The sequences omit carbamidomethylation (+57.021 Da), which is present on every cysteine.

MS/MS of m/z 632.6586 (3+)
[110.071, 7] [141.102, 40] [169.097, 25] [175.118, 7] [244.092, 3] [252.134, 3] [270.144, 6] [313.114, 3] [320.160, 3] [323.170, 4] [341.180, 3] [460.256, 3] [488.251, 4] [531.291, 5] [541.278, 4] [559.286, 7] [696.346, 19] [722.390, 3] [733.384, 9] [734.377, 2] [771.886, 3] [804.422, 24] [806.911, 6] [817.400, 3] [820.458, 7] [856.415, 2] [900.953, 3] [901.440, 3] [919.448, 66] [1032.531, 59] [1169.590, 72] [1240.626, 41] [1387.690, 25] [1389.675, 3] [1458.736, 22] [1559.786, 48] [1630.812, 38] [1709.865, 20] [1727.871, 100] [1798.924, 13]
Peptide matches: {"PAPATAFAHLDATTNLER": "99%"}
Modified residues: none; Theoretical neutral mass: 1894.9537 Da; Precursor mass error: +0.1 ppm; Explained intensity: 92%; Bond coverage: 14 of 17; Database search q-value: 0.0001; Neutral mass: 1894.954 Da; Specificity: one end was not made by the enzyme; Residues whose order the peaks leave open: N15-E17
Ions assigned: imm H 110.07; a2 141.10; b2 169.10; y1 175.12; internal PAT-18 252.13; internal PAT 270.14; internal TAF 320.16; internal APAT 341.18; internal PATAF 488.25; y4 531.29; internal PATAFA 559.29; y6 733.38; y14-17^2 771.89; y7 804.42; y15-18^2 806.91; y8-18 901.44; y8 919.45; y9 1032.53; y10 1169.59; y11 1240.63; y12 1387.69; y13 1458.74; y14 1559.79; y15 1630.81; y16-18 1709.87; y16 1727.87; y17 1798.92

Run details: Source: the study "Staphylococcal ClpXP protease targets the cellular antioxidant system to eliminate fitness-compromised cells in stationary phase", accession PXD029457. Sampled organism(s): Staphylococcus aureus. Proteins were proteolysed with trypsin. The data come from Orbitrap Fusion Lumos.